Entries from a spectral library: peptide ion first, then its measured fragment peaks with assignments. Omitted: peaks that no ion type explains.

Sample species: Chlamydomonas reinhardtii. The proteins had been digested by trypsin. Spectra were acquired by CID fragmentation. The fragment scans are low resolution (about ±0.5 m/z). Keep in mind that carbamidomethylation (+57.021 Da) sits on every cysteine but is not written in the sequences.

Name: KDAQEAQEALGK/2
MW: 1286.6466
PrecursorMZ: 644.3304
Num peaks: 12
388.3 138 y(4)
517.2 112 y(5)
572.3 288 b(5)
635.1 999 p-H2O++
771.3 122 b(7)
845.3 174 y(8)
971.5 113 b(9)
1044.5 153 y(10)
1084.6 289 b(10)
1085.7 121 b(10) 13C
1159.5 327 y(11)
1160.6 255 y(11) 13C
How sure: confident

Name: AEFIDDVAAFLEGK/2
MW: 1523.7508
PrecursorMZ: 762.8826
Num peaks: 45
333.5 146 y(3)
348.4 240 b(3)
446.6 332 y(4)
447.6 87 y(4) 13C
461.6 138 b(4)
462.5 40 b(4) 13C
576.6 120 b(5) or y(5)-NH3
593.6 571 y(5)
594.6 165 y(5) 13C
663.0 309 y(12)++
664.5 781 y(6)
665.6 278 y(6) 13C
673.5 94 b(6)-H2O
674.5 40 b(6)-H2O 13C
691.5 109 b(6)
717.6 42 y(7)-H2O
735.6 899 y(7)
736.6 347 y(7) 13C
772.5 60 b(7)-H2O
790.5 243 b(7)
791.5 131 b(7) 13C
833.5 37 a(8)
834.6 211 y(8)
835.7 100 y(8) 13C
843.5 64 b(8)-H2O
844.5 37 b(8)-H2O 13C
861.5 314 b(8)
862.5 178 b(8) 13C
932.5 272 b(9)
933.5 180 b(9) 13C
949.6 310 y(9)
950.6 181 y(9) 13C
1061.6 37 b(10)-H2O
1064.6 999 y(10)
1065.5 588 y(10) 13C
1079.6 284 b(10)
1080.6 211 b(10) 13C
1177.7 330 y(11)
1178.6 226 y(11) 13C
1192.6 198 b(11)
1193.6 175 b(11) 13C
1321.7 181 b(12)
1322.7 174 b(12) 13C
1324.7 213 y(12)
1325.7 185 y(12) 13C
How sure: confident

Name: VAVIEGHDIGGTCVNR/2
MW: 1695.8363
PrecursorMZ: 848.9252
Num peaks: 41
484.2 28 a(5)
548.2 54 y(4)
564.8 93 y(10)++
649.2 131 y(5)
657.9 136 y(12)++
678.4 100 a(7)
706.3 335 y(6)
707.4 45 y(6) 13C
714.4 374 y(13)++
763.5 999 y(7)
764.4 271 y(7) 13C
799.6 166 y(15)++
821.4 427 b(8)
822.4 121 b(8) 13C
840.1 464 p-H2O++
876.5 467 y(8)
877.4 128 y(8) 13C
934.5 340 b(9)
935.5 70 b(9) 13C
991.5 629 y(9)
992.4 207 y(9) 13C
1048.7 30 b(11)
1128.5 376 y(10)
1129.5 120 y(10) 13C
1131.6 37 b(12)-H2O
1132.8 30 b(12)-H2O 13C
1149.5 35 b(12)
1167.6 32 y(11)-H2O
1168.5 35 y(11)-NH3
1185.6 809 y(11)
1186.5 296 y(11) 13C
1296.6 47 y(12)-H2O
1297.6 51 y(12)-NH3
1314.6 525 y(12)
1315.6 184 y(12) 13C
1408.8 45 b(14)
1409.8 29 b(14) 13C
1427.8 130 y(13)
1428.7 64 y(13) 13C
1522.9 67 b(15)
1523.9 48 b(15) 13C
How sure: confident

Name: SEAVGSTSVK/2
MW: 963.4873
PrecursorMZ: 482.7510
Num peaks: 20
189.1 92 a(2)
217.1 274 b(2)
288.0 316 b(3)
333.1 42 y(3)
359.2 194 a(4)
369.2 44 b(4)-H2O
374.8 33 y(8)++
387.1 445 b(4)
388.1 50 b(4) 13C
439.3 95 y(9)++
444.2 53 b(5)
473.8 671 p-H2O++
521.4 68 y(5)
522.3 18 y(5) 13C
578.3 999 y(6)
579.2 226 y(6) 13C
677.4 414 y(7)
678.3 92 y(7) 13C
748.4 865 y(8)
749.4 353 y(8) 13C
How sure: confident

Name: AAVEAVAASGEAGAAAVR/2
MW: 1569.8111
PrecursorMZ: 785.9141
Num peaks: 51
274.2 83 y(2)
345.2 233 y(3)
416.3 337 y(4)
442.3 141 b(5)
487.3 240 y(5)
513.3 143 a(6)
541.3 258 b(6)
544.4 772 y(6)
545.3 154 y(6) 13C
584.3 156 a(7)
612.3 407 b(7)
613.3 101 b(7) 13C
615.4 446 y(7)
616.4 87 y(7) 13C
683.4 480 b(8)
684.5 149 b(8) 13C
744.4 348 y(8)
745.5 84 y(8) 13C
750.3 312 y(17)++
752.4 268 b(9)-H2O
753.4 105 b(9)-H2O 13C
770.4 643 b(9)
771.4 201 b(9) 13C
776.9 337 p-H2O++
801.5 999 y(9)
802.4 282 y(9) 13C
809.4 101 b(10)-H2O
827.4 79 b(10)
888.5 859 y(10)
889.5 214 y(10) 13C
941.5 116 y(11)-H2O
956.5 324 b(11)
957.6 174 b(11) 13C
959.5 619 y(11)
960.5 162 y(11) 13C
1012.5 104 y(12)-H2O
1027.5 657 b(12)
1028.5 223 b(12) 13C
1030.5 569 y(12)
1031.6 228 y(12) 13C
1084.6 223 b(13)
1085.5 126 b(13) 13C
1129.6 132 y(13)
1155.6 423 b(14)
1156.5 199 b(14) 13C
1226.6 445 b(15)
1227.6 218 b(15) 13C
1297.6 250 b(16)
1298.7 123 b(16) 13C
1396.7 261 b(17)
1397.7 156 b(17) 13C
How sure: confident